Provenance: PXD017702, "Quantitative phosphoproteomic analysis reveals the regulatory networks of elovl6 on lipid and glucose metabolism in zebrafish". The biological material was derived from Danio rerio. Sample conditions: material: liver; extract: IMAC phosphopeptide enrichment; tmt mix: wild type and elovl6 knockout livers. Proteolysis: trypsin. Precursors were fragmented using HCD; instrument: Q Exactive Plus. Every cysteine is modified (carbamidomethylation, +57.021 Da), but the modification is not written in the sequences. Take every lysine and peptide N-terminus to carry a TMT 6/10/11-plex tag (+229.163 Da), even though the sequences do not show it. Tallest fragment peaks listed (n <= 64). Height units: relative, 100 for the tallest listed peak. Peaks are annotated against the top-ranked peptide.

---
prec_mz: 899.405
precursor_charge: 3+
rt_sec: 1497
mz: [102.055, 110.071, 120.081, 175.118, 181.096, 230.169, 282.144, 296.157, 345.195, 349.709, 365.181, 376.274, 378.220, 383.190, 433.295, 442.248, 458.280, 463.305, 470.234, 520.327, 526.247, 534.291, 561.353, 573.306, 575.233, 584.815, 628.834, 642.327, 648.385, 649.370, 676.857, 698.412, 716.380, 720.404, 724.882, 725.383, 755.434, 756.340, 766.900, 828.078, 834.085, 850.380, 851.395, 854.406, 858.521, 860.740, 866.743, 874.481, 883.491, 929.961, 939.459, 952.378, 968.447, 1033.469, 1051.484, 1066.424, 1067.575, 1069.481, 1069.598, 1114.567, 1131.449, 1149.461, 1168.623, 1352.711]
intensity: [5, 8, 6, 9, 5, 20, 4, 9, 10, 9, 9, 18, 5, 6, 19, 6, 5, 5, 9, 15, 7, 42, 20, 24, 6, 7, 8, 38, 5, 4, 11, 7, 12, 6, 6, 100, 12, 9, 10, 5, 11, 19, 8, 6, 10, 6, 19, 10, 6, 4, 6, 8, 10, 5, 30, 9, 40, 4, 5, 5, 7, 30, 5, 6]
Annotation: immonium H 110.071, tag ion 230.169, internal PPS 282.144, b1 345.195, y4²⁺ 349.709, y1 376.274, y5²⁺ 378.220, internal PPST 383.190, y2 433.295, y7²⁺ 442.248, b2 458.280, y9²⁺ 534.291, y3 561.353, b3 573.306, y10²⁺ 584.815, b4-H3PO4 642.327, y12²⁺ 676.857, y4 698.412, y13-H2O²⁺ 716.380, y13²⁺ 725.383, y5 755.434, y14-H3PO4²⁺ 766.900, b6-H3PO4 854.406, precursor-H3PO4³⁺ 866.743, y7 883.491, y17-H3PO4²⁺ 929.961, b6 952.378, b7-H3PO4 968.447, b7 1066.424, y9 1067.575, b8-H3PO4 1149.461, y10 1168.623, y12 1352.711
Best candidate: DLDS[Phospho]PDNT[Phospho]PPSTPSGAGHQGK, very high
Mods: phosphorylation on S4 and phosphorylation on T8
Formula: C101[13C]8H174N28[15N]2O45P2
Cleavages seen: 15 of 20
Protein match: SPT3 homolog, SAGA and STAGA complex component (supt3h, A0A0R4IR35)
Neutral mass: 2695.193 Da